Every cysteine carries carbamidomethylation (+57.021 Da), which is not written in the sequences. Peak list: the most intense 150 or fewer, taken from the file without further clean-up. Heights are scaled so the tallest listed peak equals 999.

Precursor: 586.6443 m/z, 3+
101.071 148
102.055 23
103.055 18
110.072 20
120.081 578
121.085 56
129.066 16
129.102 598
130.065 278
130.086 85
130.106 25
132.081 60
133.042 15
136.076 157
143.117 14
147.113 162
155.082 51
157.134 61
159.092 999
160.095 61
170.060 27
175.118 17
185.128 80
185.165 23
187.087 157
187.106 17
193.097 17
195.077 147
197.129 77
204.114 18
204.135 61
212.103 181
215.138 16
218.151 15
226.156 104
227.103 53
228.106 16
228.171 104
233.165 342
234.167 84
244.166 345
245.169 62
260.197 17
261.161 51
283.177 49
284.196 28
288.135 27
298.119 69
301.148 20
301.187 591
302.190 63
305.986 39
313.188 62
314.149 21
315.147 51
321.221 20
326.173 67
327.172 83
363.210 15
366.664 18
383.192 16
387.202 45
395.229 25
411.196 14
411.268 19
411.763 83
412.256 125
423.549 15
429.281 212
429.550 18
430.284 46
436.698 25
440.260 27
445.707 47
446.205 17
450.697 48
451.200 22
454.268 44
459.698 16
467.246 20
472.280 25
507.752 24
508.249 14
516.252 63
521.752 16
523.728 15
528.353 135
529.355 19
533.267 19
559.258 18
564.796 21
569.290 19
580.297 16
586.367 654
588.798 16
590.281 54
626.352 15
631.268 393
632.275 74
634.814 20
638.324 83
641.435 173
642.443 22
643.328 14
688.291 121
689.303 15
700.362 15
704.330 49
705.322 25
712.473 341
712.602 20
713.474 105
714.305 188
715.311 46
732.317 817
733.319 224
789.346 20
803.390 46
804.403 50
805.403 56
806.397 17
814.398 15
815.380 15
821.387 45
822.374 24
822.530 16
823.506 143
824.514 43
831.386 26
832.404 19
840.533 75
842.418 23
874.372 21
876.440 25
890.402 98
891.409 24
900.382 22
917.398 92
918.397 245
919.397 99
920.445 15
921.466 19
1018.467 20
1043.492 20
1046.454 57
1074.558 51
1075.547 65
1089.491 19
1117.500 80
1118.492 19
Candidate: RTEEDTWQALVKPGK (high, 99%)
Molecular formula: C77H124N22O25 | Calculated monoisotopic mass: 1756.9108 Da | Intensity explained: 57% | Protein match: S-adenosylmethionine:tRNA ribosyltransferase-isomerase (queA, Q183N9) | Protein's organism: Clostridioides difficile | Order not shown by the fragments: R1-E3, E4-D5
Ions assigned: y1 = 147.113, y2 = 204.135, y3 = 301.187, y4 = 429.281, y5 = 528.353, y6 = 641.435, y6^2+ = 321.221, y7 = 712.473, y8 = 840.533, b3 = 387.202, b5 = 631.268, b6 = 732.317, b6^2+ = 366.664, b7 = 918.397, b7^2+ = 459.698, b8 = 1046.454, b8^2+ = 523.728, b9 = 1117.500, y1-18 = 129.102, y1-17 = 130.086, y2-17 = 187.106, y3-18 = 283.177, y4-17 = 412.256, y8-17 = 823.506, b6-18 = 714.305, b7-18 = 900.382, b7-18^2+ = 450.697, a7 = 890.402, a8 = 1018.467, a9 = 1089.491, PG internal = 155.082, AL-28 internal = 157.134, AL internal = 185.128, KP internal = 226.156, VK internal = 228.171, ALV internal = 284.196, TW internal = 288.135, QAL internal = 313.188, WQ internal = 315.147, imm. Q = 101.071, imm. E = 102.055, imm. W = 159.092, y1-18 iso1 = 130.106, imm. W iso1 = 160.095, y3 iso1 = 302.190, y4 iso1 = 430.284, b7-18^2+ iso1 = 451.200, y5 iso1 = 529.355, b5 iso1 = 632.275, y6 iso1 = 642.443, y7 iso1 = 713.474, b6-18 iso1 = 715.311, b6 iso1 = 733.319, y8-17 iso1 = 824.514, a7 iso1 = 891.409, b7 iso1 = 919.397

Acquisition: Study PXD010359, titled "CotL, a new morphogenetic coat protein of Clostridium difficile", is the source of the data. The biological material was derived from Clostridioides difficile 630. Conditions of this sample: strain: 630; material: spores; extract: total spore proteins, urea 8 M. Cleavage enzyme: trypsin. Instrument and fragmentation method: Q Exactive HF, HCD.